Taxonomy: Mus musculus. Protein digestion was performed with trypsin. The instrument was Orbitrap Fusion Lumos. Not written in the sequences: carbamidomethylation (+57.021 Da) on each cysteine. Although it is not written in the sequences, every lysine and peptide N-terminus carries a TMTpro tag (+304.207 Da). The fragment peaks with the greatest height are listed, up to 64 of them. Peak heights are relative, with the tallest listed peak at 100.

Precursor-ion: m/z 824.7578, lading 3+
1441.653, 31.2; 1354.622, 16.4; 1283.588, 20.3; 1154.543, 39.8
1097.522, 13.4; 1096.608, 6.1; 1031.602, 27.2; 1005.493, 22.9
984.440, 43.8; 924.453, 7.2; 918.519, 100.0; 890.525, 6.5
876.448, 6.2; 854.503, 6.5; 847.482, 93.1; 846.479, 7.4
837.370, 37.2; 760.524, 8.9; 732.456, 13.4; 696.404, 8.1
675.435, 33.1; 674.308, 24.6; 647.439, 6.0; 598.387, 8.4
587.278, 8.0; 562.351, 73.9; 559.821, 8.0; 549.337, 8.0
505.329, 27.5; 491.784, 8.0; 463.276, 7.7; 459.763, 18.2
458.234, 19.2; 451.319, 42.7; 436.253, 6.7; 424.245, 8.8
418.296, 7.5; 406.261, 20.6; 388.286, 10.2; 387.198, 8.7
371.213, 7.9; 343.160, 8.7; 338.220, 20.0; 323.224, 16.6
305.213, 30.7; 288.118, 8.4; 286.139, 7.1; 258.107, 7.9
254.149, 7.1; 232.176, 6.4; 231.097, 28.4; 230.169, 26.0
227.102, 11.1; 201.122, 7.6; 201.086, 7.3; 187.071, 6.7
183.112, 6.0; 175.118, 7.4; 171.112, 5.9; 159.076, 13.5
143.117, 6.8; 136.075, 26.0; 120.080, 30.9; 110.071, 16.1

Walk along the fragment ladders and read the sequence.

The precursor ion at m/z 824.7578 carries charge 3+, so its neutral mass is 2471.252 Da.

Starting from water plus a proton (19.018), the y series reads from the C-terminus:
y2 231.097: +212.079 = possibly D + P
y3 387.198: +156.101 = R
y4 458.234: +71.036 = A
y5 587.278: +129.044 = E
y6 674.308: +87.030 = S
y7 837.370: +163.062 = Y
y8 984.440: +147.070 = F
y9 1097.522: +113.082 = L/I
y10 1154.543: +57.021 = G
y11 1283.588: +129.045 = E
y12 1354.622: +71.034 = A
y13 1441.653: +87.031 = S
MH+ exceeds the last y ion by 1030.61, corresponding to an unread stretch

The b series is read from the N-terminus and starts from a proton (1.007):
b1 406.261: +405.254 = T with the terminal +304.21
b2 505.329: +99.068 = V
b3 562.351: +57.022 = G
b4 675.435: +113.084 = L/I
b5 732.456: +57.021 = G
b6 847.482: +115.026 = D
b7 918.519: +71.037 = A
b8 1031.602: +113.083 = L/I

Together the steps give TVGLGDALSAEGLFYSEAR<gap 212.079>, with each open stretch written as its mass. Read L as L or I.

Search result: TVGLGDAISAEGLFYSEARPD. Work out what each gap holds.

The gap of 212.079 is PD, calculated 212.080.
Its calculated mass is 2471.250 Da, and the precursor gives 2471.252.

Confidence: 99%
Fragment ions:
F immonium	120.080
Y immonium	136.075
GL-CO internal	143.117
SA internal	159.076
GL internal	171.112
IS-H2O internal	183.112
DA internal	187.071
AE internal	201.086
IS internal	201.122
y2	231.097
AEG internal	258.107
LGD internal	286.139
SAE internal	288.118
whole tag	305.213
GLGD internal	343.160
y3	387.198
b1	406.261
y4	458.234
b2	505.329
b3	562.351
y5	587.278
a4	647.439
y6	674.308
b4	675.435
b5	732.456
y7	837.370
b6	847.482
a7	890.525
b7	918.519
y8	984.440
b8	1031.602
y9	1097.522
y10	1154.543
y11	1283.588
y12	1354.622
y13	1441.653